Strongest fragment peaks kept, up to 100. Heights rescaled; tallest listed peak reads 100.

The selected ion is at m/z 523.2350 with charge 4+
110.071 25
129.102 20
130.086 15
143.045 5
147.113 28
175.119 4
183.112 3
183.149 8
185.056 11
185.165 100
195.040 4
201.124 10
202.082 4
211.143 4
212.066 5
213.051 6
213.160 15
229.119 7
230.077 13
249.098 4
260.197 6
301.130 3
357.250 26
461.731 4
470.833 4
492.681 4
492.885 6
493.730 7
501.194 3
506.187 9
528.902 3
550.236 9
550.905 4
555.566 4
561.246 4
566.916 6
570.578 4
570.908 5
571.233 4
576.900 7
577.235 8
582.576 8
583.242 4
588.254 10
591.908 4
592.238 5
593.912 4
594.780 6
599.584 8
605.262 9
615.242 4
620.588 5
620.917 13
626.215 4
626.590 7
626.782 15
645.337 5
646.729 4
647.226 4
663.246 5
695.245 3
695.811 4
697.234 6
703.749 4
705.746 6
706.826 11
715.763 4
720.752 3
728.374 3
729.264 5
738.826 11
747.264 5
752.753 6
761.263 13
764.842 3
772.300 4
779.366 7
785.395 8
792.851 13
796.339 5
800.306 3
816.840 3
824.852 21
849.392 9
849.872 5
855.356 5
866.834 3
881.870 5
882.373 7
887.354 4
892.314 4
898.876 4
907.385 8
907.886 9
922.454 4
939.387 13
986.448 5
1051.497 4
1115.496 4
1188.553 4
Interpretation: VIDNGDSHHEHGM(+15.99)C(+57.02)QPLK (99%)
Calculated mass: 2088.9106 Da
Precursor mass error: +0.2 ppm
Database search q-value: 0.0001
Protein's organism: Dehalobacter restrictus
Neutral mass: 2088.911 Da
Order not shown by the fragments: V1-I2, S7-H8, G12-M13, C14-Q15
Assigned peaks: 185.165 is a2 | 147.113 is y1 | 357.250 is y3 | 110.071 is imm H | 824.852 is y14++ | 129.102 is y1-H2O | 213.160 is b2 | 626.782 is y10++ | 130.086 is y1-NH3 | 792.851 is y14-CH4SO++ | 939.387 is y16++ | 230.077 is DN internal | 706.826 is y12-CH4SO++ | 738.826 is y12++ | 201.124 is ID-CO internal | 588.254 is y15+++ | 849.392 is y7 | 907.886 is y16-CH4SO++ isotope | 550.236 is y14+++ | 183.149 is PL-CO internal | 785.395 is y7-CH4SO | 907.385 is y16-CH4SO++ | 229.119 is ID internal | 882.373 is y15++ isotope | 626.590 is y16+++ | 493.730 is y8++ | 594.780 is y10-CH4SO++ | 260.197 is y2 | 492.885 is y12+++ | 645.337 is y5 | 881.870 is y15++ | 796.339 is y13++ | 986.448 is y8 | 849.872 is y15-CH4SO++ | 461.731 is y8-CH4SO++ | 1115.496 is y9 | 1051.497 is y9-CH4SO | 922.454 is y8-CH4SO | 1188.553 is y10-CH4SO | 211.143 is PL internal | 202.082 is DN-CO internal | 728.374 is y6-CH4SO

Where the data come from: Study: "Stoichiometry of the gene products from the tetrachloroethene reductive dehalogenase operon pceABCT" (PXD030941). Species sampled: Dehalobacter restrictus. Sonication lysis, ultracentrifugation into soluble and membrane fractions, RapiGest, reduction/alkylation, Trypsin/LysC digestion, C18 stage tip; nanoLC C18 150 min gradient on Orbitrap Exploris 480, DDA top10 HCD. The proteins underwent trypsin digestion. Precursors were fragmented using HCD; instrument: Orbitrap Exploris 480.